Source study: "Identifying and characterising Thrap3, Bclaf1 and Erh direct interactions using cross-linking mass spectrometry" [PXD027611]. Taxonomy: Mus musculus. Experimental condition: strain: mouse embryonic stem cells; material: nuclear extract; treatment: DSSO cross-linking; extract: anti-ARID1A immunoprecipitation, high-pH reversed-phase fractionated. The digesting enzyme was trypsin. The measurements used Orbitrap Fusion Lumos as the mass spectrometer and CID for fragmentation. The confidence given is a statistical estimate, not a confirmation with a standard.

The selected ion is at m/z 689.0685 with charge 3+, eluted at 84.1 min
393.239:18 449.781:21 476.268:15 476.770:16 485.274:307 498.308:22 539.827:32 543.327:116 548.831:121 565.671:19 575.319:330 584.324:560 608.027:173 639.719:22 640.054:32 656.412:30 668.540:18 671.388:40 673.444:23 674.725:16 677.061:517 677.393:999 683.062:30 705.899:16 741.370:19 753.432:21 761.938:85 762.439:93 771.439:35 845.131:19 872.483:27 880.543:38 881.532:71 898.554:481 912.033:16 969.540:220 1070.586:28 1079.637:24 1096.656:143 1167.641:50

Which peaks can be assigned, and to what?
b7++ at 393.239 | b8++ at 449.781 | y9-H2O++ at 476.268 | y9-H2O++ iso1 at 476.770 | y9++ at 485.274 | b9++ at 498.308 | b10-H2O++ at 539.827 | y5 at 543.327 | b10++ at 548.831 | y11++ at 584.324 | y6 at 656.412 | b6-NH3 at 671.388 | precursor-H2O+++ at 683.062 | y7-H2O at 753.432 | b14++ at 761.938 | b14++ iso1 at 762.439 | y7 at 771.439 | y8 at 872.483 | b8-H2O at 880.543 | b8-NH3 at 881.532 | b8 at 898.554 | y17-NH3++ at 912.033 | y9 at 969.540 | y10 at 1070.586 | b10-NH3 at 1079.637 | b10 at 1096.656 | y11 at 1167.641

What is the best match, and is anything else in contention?
1) QPHVLLPLPTPTDLPGLTR 99%